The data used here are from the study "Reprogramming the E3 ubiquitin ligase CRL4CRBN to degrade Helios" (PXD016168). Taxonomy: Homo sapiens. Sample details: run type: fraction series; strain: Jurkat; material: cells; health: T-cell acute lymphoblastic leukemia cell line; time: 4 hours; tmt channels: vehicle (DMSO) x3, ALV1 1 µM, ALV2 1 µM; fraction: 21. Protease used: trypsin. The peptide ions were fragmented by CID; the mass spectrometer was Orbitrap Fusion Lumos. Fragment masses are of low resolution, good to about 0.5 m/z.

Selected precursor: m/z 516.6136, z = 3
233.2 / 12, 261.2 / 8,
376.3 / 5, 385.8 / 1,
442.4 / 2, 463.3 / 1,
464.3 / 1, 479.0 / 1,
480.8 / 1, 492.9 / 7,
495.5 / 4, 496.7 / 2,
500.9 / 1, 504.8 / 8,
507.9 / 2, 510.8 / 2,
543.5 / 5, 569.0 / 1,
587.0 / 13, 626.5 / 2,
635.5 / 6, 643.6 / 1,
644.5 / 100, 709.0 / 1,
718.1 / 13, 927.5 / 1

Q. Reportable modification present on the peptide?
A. Yep: a TMT 6/10/11-plex tag on K11.

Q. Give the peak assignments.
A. y9++ 644.5; y10++ 718.1; b10++ or y8++ 587.0; a2 233.2; b2 261.2; y6++ 492.9; y9-H2O++ 635.5; y7++ 543.5; b4 463.3

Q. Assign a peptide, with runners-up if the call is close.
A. LFDSTTLEHQK[TMT6plex] - 0.99

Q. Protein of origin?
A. Eukaryotic translation initiation factor 3 subunit I (EIF3I, Q13347), residues 214 to 224.

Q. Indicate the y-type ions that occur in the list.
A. y6, y7, y9 and y10.

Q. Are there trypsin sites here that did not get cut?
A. There are none.

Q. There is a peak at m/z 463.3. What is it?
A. m/z 463.3 corresponds to b4, i.e. the first 4 residues (LFDS), charge 1+.